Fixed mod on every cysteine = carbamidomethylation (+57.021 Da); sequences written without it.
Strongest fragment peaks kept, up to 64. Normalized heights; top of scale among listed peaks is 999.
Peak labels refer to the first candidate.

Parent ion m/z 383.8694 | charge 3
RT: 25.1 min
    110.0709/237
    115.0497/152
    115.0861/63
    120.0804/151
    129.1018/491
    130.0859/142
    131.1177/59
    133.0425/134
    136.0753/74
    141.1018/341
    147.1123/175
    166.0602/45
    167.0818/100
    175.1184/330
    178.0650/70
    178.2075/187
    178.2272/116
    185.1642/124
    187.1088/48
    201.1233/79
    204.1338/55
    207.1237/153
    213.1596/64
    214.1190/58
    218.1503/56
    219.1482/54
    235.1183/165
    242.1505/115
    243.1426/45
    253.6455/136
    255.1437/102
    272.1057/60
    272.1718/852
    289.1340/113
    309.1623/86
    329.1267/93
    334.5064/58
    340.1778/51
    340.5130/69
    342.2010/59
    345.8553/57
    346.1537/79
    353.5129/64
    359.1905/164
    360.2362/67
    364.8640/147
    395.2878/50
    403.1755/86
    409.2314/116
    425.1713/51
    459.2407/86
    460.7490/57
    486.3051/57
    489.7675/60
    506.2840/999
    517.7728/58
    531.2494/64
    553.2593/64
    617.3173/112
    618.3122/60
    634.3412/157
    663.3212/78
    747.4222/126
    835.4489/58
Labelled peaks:
* 175.1184 = y1
* 272.1718 = y2
* 409.2314 = y3
* 506.2840 = y4
* 253.6455 = y4²⁺
* 634.3412 = y5
* 747.4222 = y6
* 403.1755 = b2
* 255.1437 = y2-NH3
* 617.3173 = y5-NH3
* 309.1623 = y5-NH3²⁺
* 133.0425 = a1
* 207.1237 = int PH-CO
* 235.1183 = int PH
* 242.1505 = int IQ
* 110.0709 = imm H
Best match: CK[GG]IQPHPR
Probability correct: 0.99
Modifications: a diglycine remnant of ubiquitin on K2
Molecular formula: C48H80N18O13S
Calculated monoisotopic mass: 1148.5873 Da
Precursor error: -0.8 ppm
Explained intensity: 46%
Bond coverage: 6 of 7
Protein: Bifunctional glutamate/proline--tRNA ligase (EPRS1, P07814)
Species: Homo sapiens
Neutral mass: 1148.586 Da
Order taken from the database: C1-K2

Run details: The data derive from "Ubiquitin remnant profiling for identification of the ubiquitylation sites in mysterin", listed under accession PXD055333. The sample was obtained from Homo sapiens. Sample details: strain: HEK293T; material: cells; genotype: mysterin RING finger mutant (H4014N) overexpression; extract: K-ε-GG ubiquitin remnant peptide enrichment. Digestion: trypsin. Peptides were fragmented with HCD and the spectra were recorded on Orbitrap Fusion Lumos.